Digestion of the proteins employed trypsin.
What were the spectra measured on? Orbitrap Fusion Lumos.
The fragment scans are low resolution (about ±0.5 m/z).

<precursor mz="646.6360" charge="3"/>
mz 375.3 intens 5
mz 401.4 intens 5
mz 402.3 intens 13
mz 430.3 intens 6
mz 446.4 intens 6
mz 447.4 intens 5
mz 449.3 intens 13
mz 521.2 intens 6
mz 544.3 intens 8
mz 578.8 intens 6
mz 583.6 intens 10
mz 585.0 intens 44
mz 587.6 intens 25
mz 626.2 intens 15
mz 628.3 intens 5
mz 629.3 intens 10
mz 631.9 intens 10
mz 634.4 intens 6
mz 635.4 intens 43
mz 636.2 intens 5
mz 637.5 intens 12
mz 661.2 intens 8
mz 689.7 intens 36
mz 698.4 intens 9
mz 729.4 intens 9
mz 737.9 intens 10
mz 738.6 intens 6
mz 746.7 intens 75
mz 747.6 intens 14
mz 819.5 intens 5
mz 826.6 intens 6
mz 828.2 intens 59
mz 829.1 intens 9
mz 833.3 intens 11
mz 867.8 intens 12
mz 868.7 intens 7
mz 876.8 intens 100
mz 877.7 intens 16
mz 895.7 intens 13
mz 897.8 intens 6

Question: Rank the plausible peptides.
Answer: WPYNGFFEAQDHASIR
Probability: 99%

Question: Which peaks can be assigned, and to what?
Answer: 876.8 (y15^2), 746.7 (y13^2 or b12^2), 828.2 (y14^2), 585.0 (y15^3), 689.7 (y12^2), 587.6 (y10^2), 449.3 (y8^2), 583.6 (y5), 698.4 (y6), 661.2 (y11^2), 446.4 (y4), 521.2 (b8^2), 375.3 (y3)

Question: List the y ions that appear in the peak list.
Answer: y3, y4, y5, y6, y8, y10, y11, y12, y14 and y15.

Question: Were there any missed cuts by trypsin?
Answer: No site was missed.

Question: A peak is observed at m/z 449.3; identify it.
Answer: At m/z 449.3 the ion is y8^2, which denotes the last 8 residues (AQDHASIR), charge 2+.

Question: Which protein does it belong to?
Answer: Cytochrome c domain-containing protein (SELMODRAFT_177642, D8S7R5), residues 67 to 82.